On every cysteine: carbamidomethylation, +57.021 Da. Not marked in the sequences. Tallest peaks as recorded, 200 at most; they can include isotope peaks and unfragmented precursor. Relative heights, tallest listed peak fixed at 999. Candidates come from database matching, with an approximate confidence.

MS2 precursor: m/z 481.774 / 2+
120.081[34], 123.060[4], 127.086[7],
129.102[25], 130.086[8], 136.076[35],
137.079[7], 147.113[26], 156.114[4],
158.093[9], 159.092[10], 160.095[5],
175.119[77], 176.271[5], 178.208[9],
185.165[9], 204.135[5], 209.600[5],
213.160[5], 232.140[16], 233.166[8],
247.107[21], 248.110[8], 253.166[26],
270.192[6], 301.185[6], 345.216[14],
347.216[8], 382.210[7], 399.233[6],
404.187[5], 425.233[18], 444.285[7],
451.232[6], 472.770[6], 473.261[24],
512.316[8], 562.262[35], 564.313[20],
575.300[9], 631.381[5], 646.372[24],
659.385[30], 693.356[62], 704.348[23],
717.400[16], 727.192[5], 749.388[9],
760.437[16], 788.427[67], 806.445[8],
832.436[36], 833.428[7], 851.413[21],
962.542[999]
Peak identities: 175.12 = y1; 451.23 = y3; 564.31 = y4; 693.36 = y5; 425.23 = y6(2+); 270.19 = b2; 399.23 = b3; 512.32 = b4; 659.39 = b5; 788.43 = b6; 158.09 = y1-NH3; 832.44 = y6-NH3; 253.17 = b2-NH3; 382.21 = b3-NH3; 760.44 = a6; 472.77 = p-H2O(2+); 473.26 = p-NH3(2+); 962.54 = p; 120.08 = imm F
Top hit: IRELFER [very high, 99%]
Modified residues: none | Molecular formula: C43H71N13O12 | Theoretical neutral mass: 961.5345 Da | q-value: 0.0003 | Measured neutral mass: 961.533 Da | Order not shown by the fragments: none

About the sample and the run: The study's record names Spodoptera frugiperda and Trichoplusia ni. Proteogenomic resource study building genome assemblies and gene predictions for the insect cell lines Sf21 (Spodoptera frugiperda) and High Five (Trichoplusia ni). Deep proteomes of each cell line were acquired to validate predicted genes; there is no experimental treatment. Experimental condition: strain: High Five; material: cells; extract: tryptic peptides, high pH reversed-phase prefractionated; method: MaxQuant Andromeda peak list, HCD FTMS. Cleavage enzyme: trypsin. The peak lists were processed by MaxQuant, which moves fragments of known charge to their 1+ m/z.